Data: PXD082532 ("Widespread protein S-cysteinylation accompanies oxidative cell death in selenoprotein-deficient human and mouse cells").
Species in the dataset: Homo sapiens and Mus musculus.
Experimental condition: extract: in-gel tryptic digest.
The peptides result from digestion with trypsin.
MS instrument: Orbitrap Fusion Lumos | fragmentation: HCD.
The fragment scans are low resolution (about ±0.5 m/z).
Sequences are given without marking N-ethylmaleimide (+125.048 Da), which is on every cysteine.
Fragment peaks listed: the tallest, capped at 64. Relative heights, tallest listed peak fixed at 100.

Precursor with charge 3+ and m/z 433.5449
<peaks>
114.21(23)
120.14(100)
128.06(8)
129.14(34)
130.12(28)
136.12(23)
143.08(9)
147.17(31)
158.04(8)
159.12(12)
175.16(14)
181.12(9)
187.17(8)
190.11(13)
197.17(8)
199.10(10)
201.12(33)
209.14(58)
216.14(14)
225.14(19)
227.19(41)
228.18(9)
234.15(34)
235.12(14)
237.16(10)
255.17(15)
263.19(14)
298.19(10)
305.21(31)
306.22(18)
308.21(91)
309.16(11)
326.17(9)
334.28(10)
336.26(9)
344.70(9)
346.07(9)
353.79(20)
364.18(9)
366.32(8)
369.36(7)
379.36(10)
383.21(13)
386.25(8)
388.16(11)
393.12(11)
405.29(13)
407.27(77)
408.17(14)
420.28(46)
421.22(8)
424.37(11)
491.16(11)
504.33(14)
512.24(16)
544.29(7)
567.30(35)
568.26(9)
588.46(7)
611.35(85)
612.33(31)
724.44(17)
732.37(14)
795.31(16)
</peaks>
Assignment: AHVVPCFDASK [firm]
Mods: only the fixed ones
Elemental formula: C58H87N15O17S
Precursor error: +0.3 ppm
Intensity explained: 48%
Bond coverage: 9 of 10
Protein's organism: Homo sapiens
Peak annotations: F immonium = 120.14 | y1-H2O+ = 129.14 | y1+ = 147.17 | a2+ = 181.12 | b2+ = 209.14 | y2-H2O+ = 216.14 | y2+ = 234.15 | y3+ = 305.21 | b3+ = 308.21 | b4+ = 407.27 | b4+ isotope = 408.17 | y4+ = 420.28 | y4+ isotope = 421.22 | b5+ = 504.33 | y5+ = 567.30 | y5+ isotope = 568.26 | b6+ = 732.37 | y6+ = 795.31